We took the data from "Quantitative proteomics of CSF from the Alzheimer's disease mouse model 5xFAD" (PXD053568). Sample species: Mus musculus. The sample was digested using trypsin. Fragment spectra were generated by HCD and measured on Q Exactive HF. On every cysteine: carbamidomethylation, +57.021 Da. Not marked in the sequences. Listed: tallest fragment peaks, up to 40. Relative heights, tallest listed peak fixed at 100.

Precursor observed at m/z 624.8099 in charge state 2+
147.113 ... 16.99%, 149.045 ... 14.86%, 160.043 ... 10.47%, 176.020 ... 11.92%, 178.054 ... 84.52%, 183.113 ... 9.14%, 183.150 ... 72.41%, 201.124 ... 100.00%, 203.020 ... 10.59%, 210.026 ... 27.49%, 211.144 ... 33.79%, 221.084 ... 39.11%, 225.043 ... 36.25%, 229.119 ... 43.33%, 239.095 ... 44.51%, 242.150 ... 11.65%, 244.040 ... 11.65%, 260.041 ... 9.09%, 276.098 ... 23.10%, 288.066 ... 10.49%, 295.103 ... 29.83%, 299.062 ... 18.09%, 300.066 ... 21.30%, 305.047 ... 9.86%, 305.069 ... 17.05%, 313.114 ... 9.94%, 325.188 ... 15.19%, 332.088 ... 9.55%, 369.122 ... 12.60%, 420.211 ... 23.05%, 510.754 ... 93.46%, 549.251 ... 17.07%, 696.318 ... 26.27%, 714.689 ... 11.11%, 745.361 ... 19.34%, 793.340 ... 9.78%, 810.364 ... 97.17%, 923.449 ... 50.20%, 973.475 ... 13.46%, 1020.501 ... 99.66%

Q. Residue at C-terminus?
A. K, lysine.

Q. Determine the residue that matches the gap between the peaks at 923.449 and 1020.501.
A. The match is proline (P): gap 97.052, residue mass 97.053.

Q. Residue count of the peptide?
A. It has 11 residues.

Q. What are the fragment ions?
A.
147.113: y1 +K
420.211: y4 +GSE
549.251: y5 +E
696.318: y6 +F
810.364: y7 +N
923.449: y8 +L
1020.501: y9 +P
510.754: y9^2
229.119: b2 +VE
793.340: y7-17
201.124: a2
183.150: int PL-28
211.144: int PL
325.188: int PLN

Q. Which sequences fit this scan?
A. VEPLNFEGSEK
Estimated confidence: 0.99

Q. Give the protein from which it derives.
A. Beta-hexosaminidase subunit beta (Hexb, P20060), residues 445 to 455.

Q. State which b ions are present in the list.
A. b2.

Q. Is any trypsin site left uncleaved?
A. None.